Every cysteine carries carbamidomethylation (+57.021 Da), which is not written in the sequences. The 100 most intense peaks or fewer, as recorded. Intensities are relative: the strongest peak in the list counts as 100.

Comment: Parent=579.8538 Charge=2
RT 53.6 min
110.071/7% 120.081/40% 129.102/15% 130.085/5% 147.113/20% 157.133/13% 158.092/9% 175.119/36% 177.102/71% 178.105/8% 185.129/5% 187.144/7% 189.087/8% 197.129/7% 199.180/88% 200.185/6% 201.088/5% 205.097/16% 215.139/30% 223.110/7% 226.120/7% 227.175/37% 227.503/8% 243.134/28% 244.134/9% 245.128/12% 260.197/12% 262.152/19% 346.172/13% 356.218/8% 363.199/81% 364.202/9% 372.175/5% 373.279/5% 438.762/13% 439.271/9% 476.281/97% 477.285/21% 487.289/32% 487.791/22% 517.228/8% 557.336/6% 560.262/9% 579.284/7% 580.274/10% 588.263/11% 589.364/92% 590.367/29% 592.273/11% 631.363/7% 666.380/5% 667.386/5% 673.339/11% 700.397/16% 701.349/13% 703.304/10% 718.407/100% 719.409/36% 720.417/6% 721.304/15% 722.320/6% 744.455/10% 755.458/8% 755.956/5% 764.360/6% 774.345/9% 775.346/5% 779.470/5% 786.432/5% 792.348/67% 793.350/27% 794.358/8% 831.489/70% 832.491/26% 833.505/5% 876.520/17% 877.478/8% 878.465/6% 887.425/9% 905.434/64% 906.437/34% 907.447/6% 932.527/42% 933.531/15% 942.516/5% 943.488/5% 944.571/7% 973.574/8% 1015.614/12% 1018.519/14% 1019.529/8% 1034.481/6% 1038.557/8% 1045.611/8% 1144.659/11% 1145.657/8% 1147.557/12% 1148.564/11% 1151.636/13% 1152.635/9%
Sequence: LLTSLEELIK 99%
Modified residues: none
Chemical formula: C53H95N11O17
Calculated monoisotopic mass: 1157.6907 Da
Error: +2.0 ppm
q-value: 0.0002
Organism: Bos taurus
Measured neutral mass: 1157.693 Da
Residues the ladder does not order: none
Fragment matches:
147.11 → y1 +K
260.20 → y2 +I
373.28 → y3 +L
631.36 → y5 +EE
744.46 → y6 +L
831.49 → y7 +S
932.53 → y8 +T
1045.61 → y9 +L
227.18 → b2 +LL
786.43 → b7
129.10 → y1-H2O
130.09 → y1-NH3
199.18 → a2
200.19 → a2 iso1
832.49 → y7 iso1
933.53 → y8 iso1

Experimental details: Sample source (organism): Bos taurus. Sample details: strain: Holstein; material: rumen epithelium. The protease here was trypsin. The instrument was Q Exactive HF, and the fragmentation method was HCD.